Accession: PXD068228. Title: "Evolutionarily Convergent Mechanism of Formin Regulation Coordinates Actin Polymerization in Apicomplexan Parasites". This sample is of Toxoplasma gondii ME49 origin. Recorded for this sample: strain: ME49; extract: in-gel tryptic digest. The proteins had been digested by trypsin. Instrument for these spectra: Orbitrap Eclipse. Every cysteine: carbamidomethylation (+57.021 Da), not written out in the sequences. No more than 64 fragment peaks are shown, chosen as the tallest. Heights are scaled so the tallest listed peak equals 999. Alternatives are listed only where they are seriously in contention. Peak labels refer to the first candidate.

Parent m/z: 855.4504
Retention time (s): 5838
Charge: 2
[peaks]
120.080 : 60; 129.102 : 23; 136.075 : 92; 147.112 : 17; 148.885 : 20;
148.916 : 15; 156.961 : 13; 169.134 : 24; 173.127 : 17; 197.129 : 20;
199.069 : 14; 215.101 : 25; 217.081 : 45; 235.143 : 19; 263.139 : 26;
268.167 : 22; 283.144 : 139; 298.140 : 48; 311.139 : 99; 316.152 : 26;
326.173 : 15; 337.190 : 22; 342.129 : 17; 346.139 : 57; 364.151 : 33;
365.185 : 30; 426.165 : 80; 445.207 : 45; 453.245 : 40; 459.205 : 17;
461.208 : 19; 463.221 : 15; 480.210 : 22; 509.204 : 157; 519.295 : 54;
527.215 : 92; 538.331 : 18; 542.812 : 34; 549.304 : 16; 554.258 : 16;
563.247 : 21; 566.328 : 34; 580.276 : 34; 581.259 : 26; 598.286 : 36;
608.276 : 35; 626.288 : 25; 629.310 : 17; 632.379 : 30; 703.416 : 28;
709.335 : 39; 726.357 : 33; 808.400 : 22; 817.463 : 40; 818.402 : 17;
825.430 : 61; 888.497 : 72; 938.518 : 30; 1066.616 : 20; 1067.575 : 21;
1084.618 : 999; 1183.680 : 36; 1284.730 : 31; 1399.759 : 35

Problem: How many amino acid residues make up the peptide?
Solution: 15 amino acid residues.

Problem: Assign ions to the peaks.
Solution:
  120.080 Imm-F
  129.102 y_1-H2O
  136.075 Imm-Y
  147.112 y_1
  169.134 internal VP-CO
  197.129 internal VP
  199.069 internal DT-H2O
  217.081 internal DT
  268.167 internal PVA
  283.144 a_2
  298.140 internal DTV-H2O
  311.139 b_2
  316.152 internal DTV
  346.139 internal FDT-H2O
  364.151 internal FDT
  426.165 b_3
  453.245 internal PVANA
  459.205 internal NALC
  463.221 internal FDTV
  509.204 b_4-H2O
  519.295 y_4
  527.215 b_4
  542.812 y_10^2
  566.328 internal PVANAL
  608.276 b_5-H2O
  632.379 y_5
  703.416 y_6
  817.463 y_7
  888.497 y_8
  1084.618 y_10
  1183.680 y_11
  1284.730 y_12
  1399.759 y_13

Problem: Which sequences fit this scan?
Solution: YFDTVPVANALCVLK 0.99

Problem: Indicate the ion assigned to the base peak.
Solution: That peak, m/z 1084.618, is y_10: the last 10 residues (PVANALCVLK), charge 1+.

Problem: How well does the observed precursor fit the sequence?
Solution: The error is +0.2 ppm, given a calculated m/z of 855.4502.

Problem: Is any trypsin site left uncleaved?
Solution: No missed cleavages.